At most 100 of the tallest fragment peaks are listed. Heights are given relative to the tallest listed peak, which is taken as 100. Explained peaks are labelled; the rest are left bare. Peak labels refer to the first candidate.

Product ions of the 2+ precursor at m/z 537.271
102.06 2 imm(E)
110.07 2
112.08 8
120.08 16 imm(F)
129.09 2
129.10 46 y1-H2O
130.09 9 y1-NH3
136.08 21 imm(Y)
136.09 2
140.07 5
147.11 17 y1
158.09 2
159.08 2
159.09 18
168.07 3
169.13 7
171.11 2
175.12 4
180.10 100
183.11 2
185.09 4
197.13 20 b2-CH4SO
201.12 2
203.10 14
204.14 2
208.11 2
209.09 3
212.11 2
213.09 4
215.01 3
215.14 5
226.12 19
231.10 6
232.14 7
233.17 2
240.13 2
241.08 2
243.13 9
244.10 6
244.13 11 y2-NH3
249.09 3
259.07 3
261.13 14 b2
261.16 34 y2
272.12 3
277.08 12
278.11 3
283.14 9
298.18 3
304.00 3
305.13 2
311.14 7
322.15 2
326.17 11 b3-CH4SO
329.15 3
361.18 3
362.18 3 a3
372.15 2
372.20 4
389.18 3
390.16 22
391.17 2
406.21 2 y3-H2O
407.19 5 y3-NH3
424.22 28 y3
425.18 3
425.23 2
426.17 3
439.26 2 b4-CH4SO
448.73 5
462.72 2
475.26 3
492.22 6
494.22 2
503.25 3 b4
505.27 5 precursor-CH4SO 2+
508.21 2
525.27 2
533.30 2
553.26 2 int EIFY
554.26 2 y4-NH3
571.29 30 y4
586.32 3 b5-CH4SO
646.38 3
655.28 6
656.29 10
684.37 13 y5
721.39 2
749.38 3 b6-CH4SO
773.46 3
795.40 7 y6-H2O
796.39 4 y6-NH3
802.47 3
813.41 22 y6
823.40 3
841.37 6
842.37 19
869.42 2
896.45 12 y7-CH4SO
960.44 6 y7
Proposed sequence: LM[Oxidation]EIFYNK
ID confidence: very high
Mods: oxidation on M2
Bonds covered: 7 of 7
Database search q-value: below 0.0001
Protein's organism: Helicobacter cinaedi
Neutral mass: 1072.527 Da
Order not fixed by the main ion series: none

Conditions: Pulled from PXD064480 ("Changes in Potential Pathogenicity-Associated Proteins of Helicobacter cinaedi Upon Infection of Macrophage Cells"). The analysed material came from Helicobacter cinaedi CCUG 18818 = ATCC BAA-847. Experimental condition: strain: ATCC BAA-847. Proteins were cut into peptides with trypsin. The experiment used Q Exactive HF as its mass spectrometer.